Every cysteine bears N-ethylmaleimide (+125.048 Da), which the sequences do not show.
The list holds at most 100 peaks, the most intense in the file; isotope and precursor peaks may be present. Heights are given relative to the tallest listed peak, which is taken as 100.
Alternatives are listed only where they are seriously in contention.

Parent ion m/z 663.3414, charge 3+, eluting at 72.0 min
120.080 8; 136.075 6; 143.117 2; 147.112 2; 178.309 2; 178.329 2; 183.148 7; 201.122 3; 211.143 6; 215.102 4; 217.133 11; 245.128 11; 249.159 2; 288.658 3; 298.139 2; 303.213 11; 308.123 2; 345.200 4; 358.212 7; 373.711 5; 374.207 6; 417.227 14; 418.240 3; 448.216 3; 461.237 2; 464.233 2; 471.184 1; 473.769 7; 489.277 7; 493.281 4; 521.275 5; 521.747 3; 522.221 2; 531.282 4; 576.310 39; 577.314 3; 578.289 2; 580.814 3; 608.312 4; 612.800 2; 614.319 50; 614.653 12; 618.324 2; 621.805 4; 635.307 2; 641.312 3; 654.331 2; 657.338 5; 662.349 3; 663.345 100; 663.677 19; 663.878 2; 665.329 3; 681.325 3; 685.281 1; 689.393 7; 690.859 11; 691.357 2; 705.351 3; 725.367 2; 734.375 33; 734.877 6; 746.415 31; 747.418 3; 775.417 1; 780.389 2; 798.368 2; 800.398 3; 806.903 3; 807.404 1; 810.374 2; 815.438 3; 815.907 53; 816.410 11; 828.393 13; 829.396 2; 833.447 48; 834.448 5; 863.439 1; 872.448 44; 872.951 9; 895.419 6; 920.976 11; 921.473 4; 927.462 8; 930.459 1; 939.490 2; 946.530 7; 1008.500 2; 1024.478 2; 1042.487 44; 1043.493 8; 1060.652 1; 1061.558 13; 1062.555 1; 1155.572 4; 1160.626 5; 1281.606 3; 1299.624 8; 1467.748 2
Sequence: FPLYSGYVDISGISADRK [confident]
Modifications: none | Chemical formula: C91H138N22O28 | Theoretical neutral mass: 1987.0051 Da | Precursor error: -1.4 ppm | Bonds covered: 17 of 17 | Species: Rhodotorula toruloides | Order not fixed by the main ion series: none
Fragment matches: 147.11 = y1, 303.21 = y2, 418.24 = y3, 489.28 = y4, 576.31 = y5, 288.66 = y5^2+, 689.39 = y6, 345.20 = y6^2+, 746.42 = y7, 373.71 = y7^2+, 833.45 = y8, 417.23 = y8^2+, 946.53 = y9, 473.77 = y9^2+, 1061.56 = y10, 531.28 = y10^2+, 1160.63 = y11, 580.81 = y11^2+, 690.86 = y13^2+, 1467.75 = y14, 734.38 = y14^2+, 815.91 = y15^2+, 872.45 = y16^2+, 920.98 = y17^2+, 614.32 = y17^3+, 245.13 = b2, 358.21 = b3, 521.28 = b4, 608.31 = b5, 665.33 = b6, 828.39 = b7, 927.46 = b8, 1042.49 = b9, 1155.57 = b10, 1299.62 = b12, 815.44 = y8-18, 725.37 = y14-18^2+, 806.90 = y15-18^2+, 863.44 = y16-18^2+, 810.37 = b7-18, 1024.48 = b9-18, 1281.61 = b12-18, 217.13 = a2, 493.28 = a4, 800.40 = a7, 657.34 = p-18^3+, 663.35 = p^3+, 183.15 = PL-28 internal, 201.12 = IS internal, 211.14 = PL internal, 215.10 = VD internal, 308.12 = YSG internal, 374.21 = PLY internal, 461.24 = PLYS internal, 471.18 = YSGY internal, 681.33 = PLYSGY internal, 120.08 = imm F, 136.08 = imm Y, 577.31 = y5 13C, 614.65 = y17^3+ 13C, 663.68 = p^3+ 13C, 691.36 = y13^2+ 13C, 734.88 = y14^2+ 13C, 747.42 = y7 13C, 807.40 = y15-18^2+ 13C, 816.41 = y15^2+ 13C, 829.40 = b7 13C, 834.45 = y8 13C, 872.95 = y16^2+ 13C, 921.47 = y17^2+ 13C, 1043.49 = b9 13C, 1062.56 = y10 13C

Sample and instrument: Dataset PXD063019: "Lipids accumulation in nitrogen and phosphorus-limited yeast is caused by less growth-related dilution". Organisms in this study: Yarrowia lipolytica and Rhodotorula toruloides. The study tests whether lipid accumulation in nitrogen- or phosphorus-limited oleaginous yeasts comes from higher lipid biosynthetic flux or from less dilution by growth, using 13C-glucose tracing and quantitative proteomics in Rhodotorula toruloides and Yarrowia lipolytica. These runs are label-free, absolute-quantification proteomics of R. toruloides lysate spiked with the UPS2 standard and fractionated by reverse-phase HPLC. The sample: strain: IFO0880; material: cells; method: label-free data-dependent acquisition, Orbitrap Fusion Lumos. Enzyme used for proteolysis: trypsin. Acquired with HCD fragmentation.